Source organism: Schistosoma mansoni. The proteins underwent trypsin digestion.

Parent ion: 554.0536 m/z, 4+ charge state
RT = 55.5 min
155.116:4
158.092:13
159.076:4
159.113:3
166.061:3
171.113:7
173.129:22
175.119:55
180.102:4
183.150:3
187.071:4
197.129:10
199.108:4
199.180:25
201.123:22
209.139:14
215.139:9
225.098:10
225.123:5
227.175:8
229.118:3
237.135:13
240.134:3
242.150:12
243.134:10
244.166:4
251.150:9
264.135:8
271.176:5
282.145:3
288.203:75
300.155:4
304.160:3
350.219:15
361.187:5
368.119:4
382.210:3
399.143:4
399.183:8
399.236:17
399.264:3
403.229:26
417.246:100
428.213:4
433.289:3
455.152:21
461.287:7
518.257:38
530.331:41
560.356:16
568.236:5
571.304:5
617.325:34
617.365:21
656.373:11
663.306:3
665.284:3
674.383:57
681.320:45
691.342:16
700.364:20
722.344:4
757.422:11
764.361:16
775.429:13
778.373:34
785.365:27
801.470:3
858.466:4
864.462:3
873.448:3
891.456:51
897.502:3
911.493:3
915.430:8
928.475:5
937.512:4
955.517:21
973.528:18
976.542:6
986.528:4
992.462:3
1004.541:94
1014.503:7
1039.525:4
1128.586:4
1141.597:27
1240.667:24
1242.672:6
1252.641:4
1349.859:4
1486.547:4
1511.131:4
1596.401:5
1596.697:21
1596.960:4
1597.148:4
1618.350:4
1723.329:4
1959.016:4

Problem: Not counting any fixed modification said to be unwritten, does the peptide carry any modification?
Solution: No modification to report.

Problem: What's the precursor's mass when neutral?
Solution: With 1.00728 as the proton mass, (m/z − 1.00728) × 4 = 2212.185 Da.

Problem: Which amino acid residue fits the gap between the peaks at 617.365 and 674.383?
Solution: Delta = 57.018; match: glycine (G) (residue mass 57.021).

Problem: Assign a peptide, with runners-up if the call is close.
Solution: LLSHDDPLIHVPTTGSIELR
How sure: near certain

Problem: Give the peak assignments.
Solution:
158.092	y1-NH3
159.076	int. TG
171.113	int. PT-CO
173.129	int. LS-CO
175.119	y1
197.129	int. VP
199.108	int. PT
199.180	a2
201.123	int. LS
209.139	int. HV-CO
215.139	int. IE-CO
225.098	int. SH
225.123	int. IE-H2O
227.175	b2
237.135	int. HV
243.134	int. IE
251.150	int. IH
271.176	y2-NH3
282.145	int. PTT-H2O
288.203	y2
300.155	int. PTT
350.219	int. IHV
368.119	int. HDD
399.236	y3-H2O
417.246	y3
455.152	int. SHDD
461.287	int. PLIH
530.331	y4
560.356	int. PLIHV
571.304	b10^2
617.365	y5
656.373	y6-H2O
663.306	b6-H2O
674.383	y6
681.320	b6
757.422	y7-H2O
775.429	y7
778.373	b7
858.466	y8-H2O
873.448	b8-H2O
891.456	b8
955.517	y9-H2O
973.528	y9
976.542	a9
986.528	b9-H2O
1004.541	b9
1141.597	b10
1240.667	b11
Likely interfering peptide: LQGELEDLM[+15.9949]VDVER [z=3] - b2 242.150, y2 304.160, y3 403.229, b4 428.213, y4 518.257, y5 617.325, y6 764.361, b7 785.365